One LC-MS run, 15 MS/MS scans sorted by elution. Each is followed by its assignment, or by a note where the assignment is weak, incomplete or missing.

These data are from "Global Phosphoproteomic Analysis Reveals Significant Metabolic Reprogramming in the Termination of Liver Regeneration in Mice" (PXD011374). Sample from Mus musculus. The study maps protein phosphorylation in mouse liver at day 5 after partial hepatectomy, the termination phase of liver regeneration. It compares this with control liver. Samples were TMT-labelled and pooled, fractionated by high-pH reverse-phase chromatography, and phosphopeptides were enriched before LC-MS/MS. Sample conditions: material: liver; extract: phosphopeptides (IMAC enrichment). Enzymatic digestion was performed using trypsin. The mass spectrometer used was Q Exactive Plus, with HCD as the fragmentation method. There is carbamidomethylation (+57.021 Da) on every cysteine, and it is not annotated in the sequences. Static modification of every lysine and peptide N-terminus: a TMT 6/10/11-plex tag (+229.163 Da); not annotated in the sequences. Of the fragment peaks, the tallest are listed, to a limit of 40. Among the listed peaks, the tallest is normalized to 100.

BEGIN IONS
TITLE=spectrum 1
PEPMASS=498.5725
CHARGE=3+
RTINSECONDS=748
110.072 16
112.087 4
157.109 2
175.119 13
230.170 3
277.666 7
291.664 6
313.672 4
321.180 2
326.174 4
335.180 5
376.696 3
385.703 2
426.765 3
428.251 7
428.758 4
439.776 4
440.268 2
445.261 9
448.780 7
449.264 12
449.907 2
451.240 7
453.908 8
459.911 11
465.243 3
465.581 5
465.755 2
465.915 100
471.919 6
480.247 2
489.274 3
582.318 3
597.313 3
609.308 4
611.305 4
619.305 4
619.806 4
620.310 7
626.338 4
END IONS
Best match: SQHSTPS[Phospho]RER 95%
Molecular formula: C54[13C]4H98N20[15N]O23P; From protein: Mitogen-activated protein kinase kinase kinase 20 (Map3k20, Q9ESL4); Taxon: Mus musculus; Residues the ladder does not order: S1-Q2, P6-E9
Assignments: 110.072 (immonium H), 112.087 (immonium R-NH3), 157.109 (y1-H2O), 175.119 (y1), 230.170 (tag ion), 291.664 (b3++), 313.672 (y5-H3PO4++), 326.174 (b4-H2O++), 335.180 (b4++), 376.696 (b5-H2O++), 385.703 (b5++), 445.261 (b2), 465.915 (precursor-H3PO4+++), 582.318 (b3), 626.338 (y5-H3PO4)

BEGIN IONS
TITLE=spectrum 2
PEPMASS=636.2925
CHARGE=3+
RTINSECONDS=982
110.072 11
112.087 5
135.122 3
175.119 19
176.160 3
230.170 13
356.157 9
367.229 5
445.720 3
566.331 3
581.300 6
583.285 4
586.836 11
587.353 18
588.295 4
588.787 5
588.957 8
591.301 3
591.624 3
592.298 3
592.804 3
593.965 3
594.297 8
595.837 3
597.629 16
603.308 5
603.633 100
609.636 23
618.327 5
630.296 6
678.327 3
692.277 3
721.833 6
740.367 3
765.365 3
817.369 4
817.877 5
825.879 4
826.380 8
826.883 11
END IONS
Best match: HNS[Phospho]TTSSTSSGGYRR 35% / HNSTTS[Phospho]STSSGGYRR 5% / HNSTTSS[Phospho]TSSGGYRR 5%
Positional isomers that this scan does not fully resolve.
Assignments (top candidate): 110.072 (immonium H), 112.087 (immonium R-NH3), 175.119 (y1), 230.170 (tag ion), 367.229 (b1), 591.301 (y5-NH3), 603.633 (precursor-H3PO4+++), 630.296 (y12++), 678.327 (y6-NH3), 721.833 (y14-H3PO4++), 765.365 (y7-NH3), 817.877 (b14-H3PO4++)

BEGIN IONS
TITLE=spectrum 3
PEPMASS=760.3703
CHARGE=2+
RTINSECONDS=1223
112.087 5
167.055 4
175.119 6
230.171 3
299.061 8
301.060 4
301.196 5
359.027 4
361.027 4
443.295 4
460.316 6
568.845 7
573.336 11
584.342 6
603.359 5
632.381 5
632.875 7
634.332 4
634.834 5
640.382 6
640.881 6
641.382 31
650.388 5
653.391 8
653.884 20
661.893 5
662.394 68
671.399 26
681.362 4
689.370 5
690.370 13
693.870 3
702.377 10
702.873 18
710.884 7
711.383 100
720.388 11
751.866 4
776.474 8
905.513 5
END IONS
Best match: GRS[Phospho]RT[Phospho]PLTSR 75% / GRSRT[Phospho]PLTS[Phospho]R 5%
Positional isomers that this scan does not fully resolve.
Assignments (top candidate): 112.087 (immonium R-NH3), 175.119 (y1), 230.171 (tag ion), 443.295 (b2), 573.336 (y5), 711.383 (precursor-H3PO4++), 751.866 (precursor-NH3++)

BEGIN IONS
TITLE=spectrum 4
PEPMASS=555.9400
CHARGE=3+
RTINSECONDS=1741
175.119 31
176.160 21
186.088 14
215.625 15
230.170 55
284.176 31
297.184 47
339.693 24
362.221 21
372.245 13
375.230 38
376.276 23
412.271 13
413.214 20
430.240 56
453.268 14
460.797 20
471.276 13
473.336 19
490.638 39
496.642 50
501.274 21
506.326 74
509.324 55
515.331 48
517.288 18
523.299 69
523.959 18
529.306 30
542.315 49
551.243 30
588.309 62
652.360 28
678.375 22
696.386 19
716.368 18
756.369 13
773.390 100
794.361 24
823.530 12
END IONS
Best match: AATS[Phospho]PGVGQSAPGTR 75% / AAT[Phospho]SPGVGQSAPGTR 15%
Positional isomers that this scan does not fully resolve.
From protein: Protein Jade-1 (Jade1, Q6ZPI0); Taxon: Mus musculus
Assignments (top candidate): 175.119 (y1), 215.625 (y4++), 230.170 (tag ion), 372.245 (b2), 413.214 (y4-NH3), 430.240 (y4), 501.274 (y5), 542.315 (b4-H3PO4), 588.309 (y6), 696.386 (b6-H3PO4), 716.368 (y7), 756.369 (y8-NH3), 773.390 (y8), 794.361 (b6)

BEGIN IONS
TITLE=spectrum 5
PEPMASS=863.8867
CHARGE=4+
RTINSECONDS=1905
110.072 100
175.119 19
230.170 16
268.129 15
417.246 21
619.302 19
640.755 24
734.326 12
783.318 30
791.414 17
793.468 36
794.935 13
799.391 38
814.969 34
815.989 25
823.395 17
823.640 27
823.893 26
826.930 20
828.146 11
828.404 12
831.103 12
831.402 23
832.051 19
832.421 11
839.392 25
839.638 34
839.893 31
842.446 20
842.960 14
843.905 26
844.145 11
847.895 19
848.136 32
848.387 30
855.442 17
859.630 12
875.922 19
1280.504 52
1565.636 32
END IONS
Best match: M[Oxidation]KSSS[Phospho]SVTTSEAHPSTPCSSDDSDLER 15% / M[Oxidation]KSSSS[Phospho]VTTSEAHPSTPCSSDDSDLER 15% / M[Oxidation]KSS[Phospho]SSVTTSEAHPSTPCSSDDSDLER 15% / M[Oxidation]KS[Phospho]SSSVTTSEAHPSTPCSSDDSDLER 15%
Positional isomers that this scan does not fully resolve.
Assignments (top candidate): 110.072 (immonium H), 175.119 (y1), 230.170 (tag ion), 417.246 (y3), 619.302 (y5), 640.755 (y11++), 734.326 (y6), 783.318 (y14++), 791.414 (b11-H3PO4++), 826.930 (b12-H3PO4++), 831.402 (b11-H2O++), 839.392 (precursor-H3PO4++++), 839.638 (precursor-H3PO4++++ isotope), 839.893 (precursor-H3PO4++++ 2nd isotope), 859.630 (precursor-NH3++++), 875.922 (b12++), 1280.504 (y11), 1565.636 (y14)

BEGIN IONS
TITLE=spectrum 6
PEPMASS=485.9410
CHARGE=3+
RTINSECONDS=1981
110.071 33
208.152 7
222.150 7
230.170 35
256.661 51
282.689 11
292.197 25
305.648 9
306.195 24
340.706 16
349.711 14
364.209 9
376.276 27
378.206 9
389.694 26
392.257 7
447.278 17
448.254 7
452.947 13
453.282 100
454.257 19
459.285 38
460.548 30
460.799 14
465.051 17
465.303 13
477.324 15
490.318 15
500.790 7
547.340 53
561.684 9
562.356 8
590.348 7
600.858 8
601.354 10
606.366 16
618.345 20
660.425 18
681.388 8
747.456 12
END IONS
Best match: RGS[Phospho]VSLGNK 99%
Molecular formula: C53[13C]8H109N16[15N]2O20P; From protein: Sorbitol dehydrogenase (Sord, Q64442); Taxon: Mus musculus; Residues the ladder does not order: R1-G2
Assignments: 222.150 (b2++), 230.170 (tag ion), 256.661 (b3-H3PO4++), 305.648 (b3++), 306.195 (b4-H3PO4++), 349.711 (b5-H3PO4++), 376.276 (y1), 389.694 (b5-H2O++), 453.282 (precursor-H3PO4+++), 490.318 (y2), 547.340 (y3), 660.425 (y4), 747.456 (y5)

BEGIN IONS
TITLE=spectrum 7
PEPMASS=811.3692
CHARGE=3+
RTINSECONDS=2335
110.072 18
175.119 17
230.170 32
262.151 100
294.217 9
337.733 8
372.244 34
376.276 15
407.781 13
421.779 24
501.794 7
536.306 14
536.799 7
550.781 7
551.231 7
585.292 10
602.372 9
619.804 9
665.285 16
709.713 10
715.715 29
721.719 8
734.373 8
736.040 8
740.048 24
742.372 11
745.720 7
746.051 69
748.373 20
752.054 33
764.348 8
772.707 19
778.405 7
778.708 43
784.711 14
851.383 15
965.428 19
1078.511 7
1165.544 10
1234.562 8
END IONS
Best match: KSS[Phospho]VCS[Phospho]SLNSVNSSDSR 90% / KS[Phospho]SVCS[Phospho]SLNSVNSSDSR 5%
Positional isomers that this scan does not fully resolve.
Molecular formula: C85[13C]8H162N26[15N]2O41P2S; From protein: Protein MTSS 1 (Mtss1, Q8R1S4); Taxon: Mus musculus; Residues the ladder does not order: S3-C5, N12-D15
Assignments (top candidate): 175.119 (y1), 230.170 (tag ion), 262.151 (y2), 294.217 (b1++), 337.733 (b2++), 372.244 (b3-H3PO4++), 421.779 (b4-H3PO4++), 501.794 (b5-H3PO4++), 550.781 (b5++), 585.292 (b6-H3PO4++), 665.285 (y6), 742.372 (b9-H3PO4++), 764.348 (y7), 778.708 (precursor-H3PO4+++), 851.383 (y8), 965.428 (y9), 1078.511 (y10), 1165.544 (y11), 1234.562 (y12-H3PO4)

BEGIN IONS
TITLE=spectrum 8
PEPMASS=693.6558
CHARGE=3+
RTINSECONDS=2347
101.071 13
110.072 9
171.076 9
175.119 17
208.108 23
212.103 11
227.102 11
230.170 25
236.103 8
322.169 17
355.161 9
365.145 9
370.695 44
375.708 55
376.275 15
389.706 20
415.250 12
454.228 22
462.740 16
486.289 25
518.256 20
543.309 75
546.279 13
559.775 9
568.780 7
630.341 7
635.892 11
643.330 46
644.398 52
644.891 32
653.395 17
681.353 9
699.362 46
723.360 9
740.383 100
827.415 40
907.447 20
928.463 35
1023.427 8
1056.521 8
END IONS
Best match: GGAAGSS[Phospho]PEQTSPPGGAWR 98%
Molecular formula: C82[13C]4H133N25[15N]O32P; From protein: non-specific serine/threonine protein kinase (Mapkapk2, A0A4P3APB9); Taxon: Mus musculus; Residues the ladder does not order: G1-A3, S7-E9, G15-W18
Assignments: 101.071 (immonium Q), 175.119 (y1), 208.108 (y3-NH3++), 212.103 (internal-PGG), 227.102 (internal-PE), 230.170 (tag ion), 322.169 (y6++), 355.161 (internal-PEQ), 370.695 (y7++), 415.250 (b3), 486.289 (b4), 543.309 (b5), 546.279 (y5), 630.341 (b6), 643.330 (y6), 699.362 (b7-H3PO4), 723.360 (y7-NH3), 740.383 (y7), 827.415 (y8), 928.463 (y9), 1023.427 (b9), 1056.521 (y10)

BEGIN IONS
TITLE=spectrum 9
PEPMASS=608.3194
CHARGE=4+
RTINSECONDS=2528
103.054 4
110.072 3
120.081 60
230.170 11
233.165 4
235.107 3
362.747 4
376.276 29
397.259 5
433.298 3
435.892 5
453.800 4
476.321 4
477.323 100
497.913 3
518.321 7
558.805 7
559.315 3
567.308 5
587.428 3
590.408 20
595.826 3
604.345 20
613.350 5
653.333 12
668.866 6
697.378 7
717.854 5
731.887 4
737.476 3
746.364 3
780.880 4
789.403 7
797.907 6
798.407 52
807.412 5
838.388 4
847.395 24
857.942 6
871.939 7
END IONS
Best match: KHS[Phospho]LEGDEGSDFITK 99%
Molecular formula: C95[13C]12H172N22[15N]3O36P; From protein: Gamma-taxilin (Txlng, Q8BHN1); Taxon: Mus musculus; Residues the ladder does not order: S3-E5, S10-D11
Assignments: 110.072 (immonium H), 120.081 (immonium F), 230.170 (tag ion), 362.747 (b2++), 376.276 (y1), 397.259 (b3-H3PO4++), 435.892 (b7+++), 453.800 (b4-H3PO4++), 477.323 (y2), 497.913 (b9+++), 518.321 (b5-H3PO4++), 567.308 (b5++), 587.428 (b1), 590.408 (y3), 595.826 (b6++), 604.345 (b7-H3PO4++), 653.333 (b7++), 668.866 (b8-H3PO4++), 697.378 (b9-H3PO4++), 717.854 (b8++), 737.476 (y4), 746.364 (b9++), 780.880 (b10-H2O++), 798.407 (b11-H3PO4++), 838.388 (b11-H2O++), 847.395 (b11++), 871.939 (b12-H3PO4++)

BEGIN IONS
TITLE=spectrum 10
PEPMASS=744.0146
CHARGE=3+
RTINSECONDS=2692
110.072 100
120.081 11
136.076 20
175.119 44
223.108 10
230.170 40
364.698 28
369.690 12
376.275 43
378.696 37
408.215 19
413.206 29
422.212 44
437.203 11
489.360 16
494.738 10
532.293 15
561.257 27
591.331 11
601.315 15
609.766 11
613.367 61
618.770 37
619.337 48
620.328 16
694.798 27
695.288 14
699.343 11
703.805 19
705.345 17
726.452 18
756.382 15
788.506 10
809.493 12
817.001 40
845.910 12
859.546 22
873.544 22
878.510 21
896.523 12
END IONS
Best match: SQSSHSYDDST[Phospho]LPLIDR 75% / SQSSHSYDDS[Phospho]TLPLIDR 25%
Positional isomers that this scan does not fully resolve.
From protein: Catenin delta-1 (Ctnnd1, P30999); Taxon: Mus musculus
Assignments (top candidate): 110.072 (immonium H), 136.076 (immonium Y), 175.119 (y1), 230.170 (tag ion), 369.690 (b5-H2O++), 378.696 (b5++), 413.206 (b6-H2O++), 422.212 (b6++), 494.738 (b7-H2O++), 532.293 (b3), 561.257 (b8++), 601.315 (b4-H2O), 609.766 (b9-H2O++), 613.367 (y5), 618.770 (b9++), 703.805 (b11-H3PO4++), 726.452 (y6), 756.382 (b5), 809.493 (y7-H3PO4), 896.523 (y8-H3PO4)

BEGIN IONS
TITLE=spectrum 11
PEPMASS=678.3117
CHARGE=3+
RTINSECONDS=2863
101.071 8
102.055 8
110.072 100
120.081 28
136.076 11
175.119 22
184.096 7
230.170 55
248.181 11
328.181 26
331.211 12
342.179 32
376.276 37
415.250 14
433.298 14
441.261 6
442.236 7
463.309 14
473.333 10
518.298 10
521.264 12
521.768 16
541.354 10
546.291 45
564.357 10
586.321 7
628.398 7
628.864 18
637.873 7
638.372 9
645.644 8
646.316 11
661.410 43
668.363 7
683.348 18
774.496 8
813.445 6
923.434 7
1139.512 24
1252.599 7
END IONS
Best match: ANMHISES[Phospho]QQEFFR 98%
Molecular formula: C82[13C]4H131N23[15N]O29PS; From protein: Uncharacterized protein C1orf21 homolog (Q8K207); Taxon: Mus musculus; Residues the ladder does not order: A1-N2, I5-S6, E7-F13
Assignments: 101.071 (immonium Q), 102.055 (immonium E), 110.072 (immonium H), 120.081 (immonium F), 175.119 (y1), 230.170 (tag ion), 342.179 (b4++), 415.250 (b2), 442.236 (b6++), 518.298 (a3), 546.291 (b3), 683.348 (b4), 923.434 (y7-H3PO4), 1139.512 (y9-H3PO4), 1252.599 (y10-H3PO4)

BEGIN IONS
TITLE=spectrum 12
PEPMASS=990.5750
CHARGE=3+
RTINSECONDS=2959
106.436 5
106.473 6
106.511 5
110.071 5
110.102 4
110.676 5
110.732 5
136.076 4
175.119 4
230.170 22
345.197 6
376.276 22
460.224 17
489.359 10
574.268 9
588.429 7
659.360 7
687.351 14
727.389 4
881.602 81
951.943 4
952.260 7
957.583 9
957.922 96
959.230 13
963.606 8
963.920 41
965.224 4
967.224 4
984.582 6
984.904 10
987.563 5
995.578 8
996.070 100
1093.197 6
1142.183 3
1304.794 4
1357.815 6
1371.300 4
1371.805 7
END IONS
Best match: DDNLPLTEAVRPKT[Phospho]PPVVIK 90%
Molecular formula: C123[13C]12H229N29[15N]3O39P; From protein: Synapse-associated protein 1 (Syap1, Q9D5V6); Taxon: Mus musculus; Residues the ladder does not order: P5-R11, P12-T14, P15-V17
Assignments: 230.170 (tag ion), 345.197 (b1), 376.276 (y1), 460.224 (b2), 489.359 (y2), 574.268 (b3), 588.429 (y3), 659.360 (a4), 687.351 (b4), 727.389 (b11++), 881.602 (y6), 957.922 (precursor-H3PO4+++), 984.904 (precursor-NH3+++), 996.070 (b14-H3PO4++), 1093.197 (y16-H3PO4++), 1142.183 (y16++)

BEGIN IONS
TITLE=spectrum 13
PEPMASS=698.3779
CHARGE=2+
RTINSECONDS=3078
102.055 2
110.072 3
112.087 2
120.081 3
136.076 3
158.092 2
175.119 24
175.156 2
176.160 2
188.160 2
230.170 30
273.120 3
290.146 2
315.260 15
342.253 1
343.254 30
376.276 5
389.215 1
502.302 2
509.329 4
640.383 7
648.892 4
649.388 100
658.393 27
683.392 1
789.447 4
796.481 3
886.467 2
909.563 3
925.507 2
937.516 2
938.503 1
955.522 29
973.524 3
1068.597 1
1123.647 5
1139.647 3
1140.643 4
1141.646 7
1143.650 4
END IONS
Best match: LPS[Phospho]SSLLVDR 98%
Molecular formula: C55[13C]4H104N14[15N]O21P; From protein: Starch-binding domain-containing protein 1 (Stbd1, Q8C7E7); Taxon: Mus musculus; Residues the ladder does not order: P2-S3, S4-L6
Assignments: 112.087 (immonium R-NH3), 158.092 (y1-NH3), 175.119 (y1), 230.170 (tag ion), 273.120 (y2-NH3), 290.146 (y2), 315.260 (a1), 343.254 (b1), 389.215 (y3), 502.302 (y4), 509.329 (b3-H3PO4), 649.388 (precursor-H3PO4++), 683.392 (b5-H3PO4), 789.447 (y7), 796.481 (b6-H3PO4), 909.563 (b7-H3PO4), 955.522 (y9-H3PO4), 1123.647 (b9-H3PO4)

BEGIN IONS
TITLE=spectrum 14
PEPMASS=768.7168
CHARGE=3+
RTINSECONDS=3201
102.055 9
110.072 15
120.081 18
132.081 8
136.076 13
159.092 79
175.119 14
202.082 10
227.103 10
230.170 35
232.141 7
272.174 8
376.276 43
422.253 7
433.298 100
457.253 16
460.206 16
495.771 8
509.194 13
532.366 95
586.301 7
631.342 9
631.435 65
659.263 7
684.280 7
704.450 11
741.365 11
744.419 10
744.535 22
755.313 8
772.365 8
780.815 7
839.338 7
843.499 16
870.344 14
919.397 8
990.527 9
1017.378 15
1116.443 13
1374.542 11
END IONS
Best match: SAT[Phospho]DADM[Oxidation]VNSGWLVVGK 50% / S[Phospho]ATDADM[Oxidation]VNSGWLVVGK 50%
Positional isomers that this scan does not fully resolve.
From protein: Golgi-specific brefeldin A-resistance guanine nucleotide exchange factor 1 (Gbf1, Q6DFZ1); Taxon: Mus musculus
Assignments (top candidate): 159.092 (immonium W), 202.082 (internal-NS), 230.170 (tag ion), 376.276 (y1), 433.298 (y2), 532.366 (y3), 586.301 (b4-H3PO4), 631.435 (y4), 684.280 (b4), 755.313 (b5), 772.365 (b6-H3PO4), 870.344 (b6), 919.397 (b7-H3PO4), 1017.378 (b7), 1116.443 (b8), 1374.542 (b11)

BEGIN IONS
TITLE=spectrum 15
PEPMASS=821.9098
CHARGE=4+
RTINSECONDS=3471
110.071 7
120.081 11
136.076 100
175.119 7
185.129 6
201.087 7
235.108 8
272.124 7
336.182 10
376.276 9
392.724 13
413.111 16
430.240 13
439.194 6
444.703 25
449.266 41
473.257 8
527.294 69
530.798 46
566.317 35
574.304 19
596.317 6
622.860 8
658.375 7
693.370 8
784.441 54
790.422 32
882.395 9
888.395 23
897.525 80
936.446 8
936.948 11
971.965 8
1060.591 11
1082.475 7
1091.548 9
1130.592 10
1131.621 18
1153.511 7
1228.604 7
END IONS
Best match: QDTPLLYALAAEAEATAHTAEPPS[Phospho]PPASR 99%
Molecular formula: C138[13C]4H224N36[15N]O50P; From protein: Protein Shroom1 (Shroom1, Q5SX79); Taxon: Mus musculus; Residues the ladder does not order: Q1-D2, P4-L5, L9-E21, P22-S24, P26-S28
Assignments: 110.071 (immonium H), 136.076 (immonium Y), 175.119 (y1), 185.129 (internal-AL), 201.087 (internal-AE), 235.108 (internal-YA), 272.124 (internal-AAE), 430.240 (y4), 439.194 (internal-HTAE), 444.703 (y8++), 473.257 (b2), 527.294 (y5), 574.304 (b3), 596.317 (y6-H3PO4), 693.370 (y7-H3PO4), 784.441 (b5), 790.422 (y8-H3PO4), 888.395 (y8), 897.525 (b6), 936.446 (y19-H3PO4++), 936.948 (y19-H3PO4++ isotope), 971.965 (y20-H3PO4++), 1060.591 (b7), 1091.548 (y11-H3PO4), 1131.621 (b8), 1228.604 (y12-H3PO4)